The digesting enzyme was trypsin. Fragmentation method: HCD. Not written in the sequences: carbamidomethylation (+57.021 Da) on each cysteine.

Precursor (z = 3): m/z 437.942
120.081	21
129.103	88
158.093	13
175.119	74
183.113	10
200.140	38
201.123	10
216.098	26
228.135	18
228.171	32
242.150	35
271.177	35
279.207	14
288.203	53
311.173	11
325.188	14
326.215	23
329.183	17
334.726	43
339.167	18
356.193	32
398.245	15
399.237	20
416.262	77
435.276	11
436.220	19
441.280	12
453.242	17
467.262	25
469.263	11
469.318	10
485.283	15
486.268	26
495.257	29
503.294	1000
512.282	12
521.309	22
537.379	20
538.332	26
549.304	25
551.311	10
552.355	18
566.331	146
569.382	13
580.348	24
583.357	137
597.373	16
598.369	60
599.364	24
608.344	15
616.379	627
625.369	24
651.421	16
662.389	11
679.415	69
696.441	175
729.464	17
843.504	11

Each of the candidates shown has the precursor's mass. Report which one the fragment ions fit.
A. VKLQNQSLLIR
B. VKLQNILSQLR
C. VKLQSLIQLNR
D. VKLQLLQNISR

Option: B; peptide: VKLQNILSQLR.

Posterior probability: 99%
Assignments: 503.294 y4, 616.379 y5, 696.441 b6, 566.331 b5-NH3, 583.357 b5, 416.262 y3, 175.119 y1, 679.415 b6-NH3, 598.369 y5-H2O, 288.203 y2, 200.140 internal-NI-CO, 242.150 internal-LQ, 271.177 y2-NH3, 228.171 b2, 356.193 internal-LQN, 486.268 y4-NH3, 216.098 internal-SQ, 399.237 y3-NH3, 228.135 internal-NI, 329.183 internal-LSQ, 729.464 y6, 485.283 y4-H2O, 158.093 y1-NH3, 843.504 y7, 311.173 internal-LSQ-H2O, 469.318 b4, 183.113 internal-LS-H2O, 201.123 internal-LS